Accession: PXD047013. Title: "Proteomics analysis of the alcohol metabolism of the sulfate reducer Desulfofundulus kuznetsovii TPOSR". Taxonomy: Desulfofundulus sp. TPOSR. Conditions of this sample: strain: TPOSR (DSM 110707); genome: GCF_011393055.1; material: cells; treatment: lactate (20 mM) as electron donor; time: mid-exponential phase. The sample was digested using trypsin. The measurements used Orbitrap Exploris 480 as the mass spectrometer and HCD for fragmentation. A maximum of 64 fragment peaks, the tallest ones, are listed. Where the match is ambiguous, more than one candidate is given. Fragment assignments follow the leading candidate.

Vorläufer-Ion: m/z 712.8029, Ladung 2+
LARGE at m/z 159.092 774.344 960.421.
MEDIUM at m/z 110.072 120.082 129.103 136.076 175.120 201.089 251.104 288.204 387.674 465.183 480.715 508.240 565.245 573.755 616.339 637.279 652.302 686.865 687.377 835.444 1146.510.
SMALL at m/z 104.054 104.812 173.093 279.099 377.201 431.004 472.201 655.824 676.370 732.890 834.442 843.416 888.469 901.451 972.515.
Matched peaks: 175.12 -> y1, 377.20 -> y3, 508.24 -> y4, 637.28 -> y5, 774.34 -> y6, 387.67 -> y6++, 960.42 -> y7, 480.72 -> y7++, 1146.51 -> y8, 573.76 -> y8++, 279.10 -> b2, 465.18 -> b3, 472.20 -> y7-NH3++, 565.25 -> y8-NH3++, 251.10 -> a2, 104.05 -> imm. M, 110.07 -> imm. H, 136.08 -> imm. Y, 159.09 -> imm. W
Top hit: DYWWHEMMAR
P(correct): 0.99
PTMs: none
Calculated monoisotopic mass: 1423.5802 Da
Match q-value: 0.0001
Measured neutral mass: 1423.591 Da
Residues whose order the peaks leave open: D1-Y2, M8-A9